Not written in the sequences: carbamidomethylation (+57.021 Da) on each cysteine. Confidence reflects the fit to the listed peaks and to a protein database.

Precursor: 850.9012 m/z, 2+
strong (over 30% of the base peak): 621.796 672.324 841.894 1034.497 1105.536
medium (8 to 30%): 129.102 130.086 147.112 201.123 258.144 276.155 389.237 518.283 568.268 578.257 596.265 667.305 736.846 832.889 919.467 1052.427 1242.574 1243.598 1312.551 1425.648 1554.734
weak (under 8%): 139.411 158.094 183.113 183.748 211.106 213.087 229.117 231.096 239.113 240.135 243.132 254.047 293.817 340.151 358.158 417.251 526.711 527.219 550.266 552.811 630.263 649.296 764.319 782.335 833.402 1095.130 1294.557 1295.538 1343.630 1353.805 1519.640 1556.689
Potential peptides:
* EVETHAN(deam)NSSIELEK (near certain)
Mods: deamidation on N7 | Chemical formula: C70H113N19O30 | Error: -1.3 ppm | Bonds covered: 10 of 14 | Species: Homo sapiens
Peak annotations: 147.112 y1 | 276.155 y2 | 389.237 y3 | 518.283 y4 | 919.467 y8 | 1034.497 y9 | 1105.536 y10 | 1242.574 y11 | 621.796 y11 2+ | 1343.630 y12 | 672.324 y12 2+ | 736.846 y13 2+ | 229.117 b2 | 358.158 b3 | 596.265 b5 | 667.305 b6 | 782.335 b7 | 1312.551 b12 | 1425.648 b13 | 129.102 y1-H2O | 130.086 y1-NH3 | 258.144 y2-H2O | 1554.734 y14-NH3 | 211.106 b2-H2O | 340.151 b3-H2O | 578.257 b5-H2O | 649.296 b6-H2O | 764.319 b7-H2O | 1052.427 b10-H2O | 526.711 b10-H2O 2+ | 527.219 b10-NH3 2+ | 1294.557 b12-H2O | 1295.538 b12-NH3 | 201.123 a2 | 568.268 a5 | 841.894 prec-H2O 2+ | 213.087 internal ET-H2O | 231.096 internal ET | 239.113 internal TH | 243.132 internal IE

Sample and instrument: Taxon: Homo sapiens. The digest was prepared with trypsin. Fragmentation by HCD.